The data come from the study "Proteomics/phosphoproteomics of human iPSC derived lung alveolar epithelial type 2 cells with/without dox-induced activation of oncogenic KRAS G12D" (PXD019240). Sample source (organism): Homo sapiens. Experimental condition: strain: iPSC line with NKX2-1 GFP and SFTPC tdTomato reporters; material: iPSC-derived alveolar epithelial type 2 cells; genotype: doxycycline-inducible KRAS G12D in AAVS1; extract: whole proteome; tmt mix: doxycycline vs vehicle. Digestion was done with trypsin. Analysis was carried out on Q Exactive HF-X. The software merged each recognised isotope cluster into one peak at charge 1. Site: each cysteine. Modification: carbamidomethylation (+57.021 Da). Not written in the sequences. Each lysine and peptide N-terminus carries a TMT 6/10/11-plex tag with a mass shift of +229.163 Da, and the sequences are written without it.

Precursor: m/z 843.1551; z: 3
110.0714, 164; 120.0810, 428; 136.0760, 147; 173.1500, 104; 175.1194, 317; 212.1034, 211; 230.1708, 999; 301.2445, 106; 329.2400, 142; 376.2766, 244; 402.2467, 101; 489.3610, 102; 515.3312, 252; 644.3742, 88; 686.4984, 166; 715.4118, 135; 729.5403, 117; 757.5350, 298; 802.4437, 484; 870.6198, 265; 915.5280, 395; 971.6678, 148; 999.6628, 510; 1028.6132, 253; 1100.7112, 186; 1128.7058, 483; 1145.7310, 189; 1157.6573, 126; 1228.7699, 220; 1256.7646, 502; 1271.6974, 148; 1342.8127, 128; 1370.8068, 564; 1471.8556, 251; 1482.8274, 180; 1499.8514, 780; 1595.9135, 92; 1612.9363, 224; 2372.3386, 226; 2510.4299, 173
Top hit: VKALEEQNELLSAELGGLR 99%
Formula: C105[13C]8H193N27[15N]2O35 | Explained intensity: 81% | Bond coverage: 16 of 18 | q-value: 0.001 | Protein match: Nestin (NES, P48681) | Residues whose order the peaks leave open: G16-L18
Fragment annotation: 175.1194 (y1), 230.1708 (whole tag), 301.2445 (a1), 329.2400 (b1), 402.2467 (y4), 515.3312 (y5), 644.3742 (y6), 686.4984 (b2), 715.4118 (y7), 729.5403 (a3), 757.5350 (b3), 802.4437 (y8), 870.6198 (b4), 915.5280 (y9), 971.6678 (a5), 999.6628 (b5), 1028.6132 (y10), 1100.7112 (a6), 1128.7058 (b6), 1157.6573 (y11), 1228.7699 (a7), 1256.7646 (b7), 1271.6974 (y12), 1342.8127 (a8), 1370.8068 (b8), 1471.8556 (a9), 1482.8274 (b9-NH3), 1499.8514 (b9), 1595.9135 (b10-NH3), 1612.9363 (b10)